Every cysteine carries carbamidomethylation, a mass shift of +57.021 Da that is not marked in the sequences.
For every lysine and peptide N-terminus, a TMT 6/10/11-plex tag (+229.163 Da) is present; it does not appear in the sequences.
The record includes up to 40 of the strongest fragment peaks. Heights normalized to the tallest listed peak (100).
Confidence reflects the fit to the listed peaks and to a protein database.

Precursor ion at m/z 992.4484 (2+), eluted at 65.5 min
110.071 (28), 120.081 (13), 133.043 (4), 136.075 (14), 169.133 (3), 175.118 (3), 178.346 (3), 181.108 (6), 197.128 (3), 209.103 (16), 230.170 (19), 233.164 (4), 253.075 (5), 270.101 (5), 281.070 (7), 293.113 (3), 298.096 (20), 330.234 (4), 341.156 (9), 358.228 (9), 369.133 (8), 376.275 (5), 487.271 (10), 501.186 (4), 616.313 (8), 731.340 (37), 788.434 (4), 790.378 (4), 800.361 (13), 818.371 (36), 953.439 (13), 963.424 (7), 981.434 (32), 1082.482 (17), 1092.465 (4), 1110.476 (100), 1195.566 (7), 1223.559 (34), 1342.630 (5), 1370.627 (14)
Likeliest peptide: QEEDSYEIFICHAN 99%
Modified residues: only the fixed ones; Calculated mass: 1982.8883 Da; Explained intensity: 93%; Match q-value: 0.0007; Neutral mass: 1982.882 Da; Specificity: one end was not made by the enzyme; Residues whose order the peaks leave open: H12-N14
Annotation:
1110.476  b7
731.340  b4
818.371  b5
1223.559  b8
981.434  b6
110.071  immonium H
298.096  int. CH
230.170  tag ion
1082.482  a7
209.103  int. HA
1370.627  b9
136.075  immonium Y
953.439  a6
120.081  immonium F
800.361  b5-H2O
487.271  b2
358.228  b1
341.156  y3
369.133  int. CHA
616.313  b3
963.424  b6-H2O
1195.566  a8
181.108  int. HA-CO
1342.630  a9
270.101  int. CH-CO
330.234  a1
790.378  a5
1092.465  b7-H2O
501.186  y4
133.043  immonium C(cam)
293.113  int. YE

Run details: Organisms in this study: Homo sapiens and Mus musculus. The sample: material: patient-derived xenograft tumor; clinical group: ER-positive breast cancer; fraction: 05. Proteolysis was carried out with trypsin. Data were collected with HCD fragmentation on LTQ Orbitrap.